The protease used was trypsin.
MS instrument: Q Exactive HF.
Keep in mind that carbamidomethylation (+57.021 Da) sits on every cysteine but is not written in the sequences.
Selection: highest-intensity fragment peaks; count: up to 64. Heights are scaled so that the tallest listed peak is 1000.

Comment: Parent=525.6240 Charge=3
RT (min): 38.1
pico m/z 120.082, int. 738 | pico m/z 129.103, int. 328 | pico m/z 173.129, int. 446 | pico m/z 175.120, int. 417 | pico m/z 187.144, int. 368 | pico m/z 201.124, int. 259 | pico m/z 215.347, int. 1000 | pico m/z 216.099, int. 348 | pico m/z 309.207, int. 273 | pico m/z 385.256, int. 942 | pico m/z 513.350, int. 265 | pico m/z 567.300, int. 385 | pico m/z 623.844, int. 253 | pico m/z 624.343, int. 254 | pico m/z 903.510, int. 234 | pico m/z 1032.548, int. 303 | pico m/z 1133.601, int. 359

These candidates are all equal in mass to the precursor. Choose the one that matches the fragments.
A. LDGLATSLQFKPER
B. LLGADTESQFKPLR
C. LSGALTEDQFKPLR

C
Compare the matched b and y ions: 1 for A, 3 for B and 9 for C.

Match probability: 99%
Assignments: 120.082 -> imm F, 173.129 -> a2, 175.120 -> y1, 201.124 -> b2, 216.099 -> internal SGA, 385.256 -> y3, 513.350 -> y4, 567.300 -> y9++, 623.844 -> y10++, 624.343 -> y10++ isotope, 903.510 -> y7, 1032.548 -> y8, 1133.601 -> y9